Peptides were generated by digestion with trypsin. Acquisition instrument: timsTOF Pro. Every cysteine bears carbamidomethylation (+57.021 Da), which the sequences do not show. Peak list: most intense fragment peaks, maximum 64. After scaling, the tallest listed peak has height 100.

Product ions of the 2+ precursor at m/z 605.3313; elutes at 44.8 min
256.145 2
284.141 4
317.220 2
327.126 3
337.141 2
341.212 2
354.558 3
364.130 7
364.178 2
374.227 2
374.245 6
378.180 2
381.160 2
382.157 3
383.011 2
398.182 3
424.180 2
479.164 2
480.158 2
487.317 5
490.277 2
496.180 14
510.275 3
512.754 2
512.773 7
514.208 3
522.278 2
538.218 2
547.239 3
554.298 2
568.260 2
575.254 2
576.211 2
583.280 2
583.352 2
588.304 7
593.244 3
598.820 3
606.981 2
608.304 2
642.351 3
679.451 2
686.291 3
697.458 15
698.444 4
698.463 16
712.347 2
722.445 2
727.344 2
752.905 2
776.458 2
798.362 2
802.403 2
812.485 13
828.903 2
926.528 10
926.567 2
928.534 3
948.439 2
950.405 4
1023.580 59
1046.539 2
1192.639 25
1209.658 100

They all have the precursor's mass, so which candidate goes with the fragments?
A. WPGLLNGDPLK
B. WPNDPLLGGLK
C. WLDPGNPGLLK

WPNDPLLGGLK, option B. Ion types: b and y; matched: 3 for A, 9 for B and 1 for C.

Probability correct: 99%
Marked peaks:
317.220  y3
374.245  y4
487.317  y5
697.458  y7
812.485  y8
926.528  y9
1023.580  y10
284.141  b2
398.182  b3
381.160  b3-NH3
496.180  b4-NH3
1046.539  b10-NH3
256.145  a2
1209.658  precursor
327.126  int. PND
424.180  int. PNDP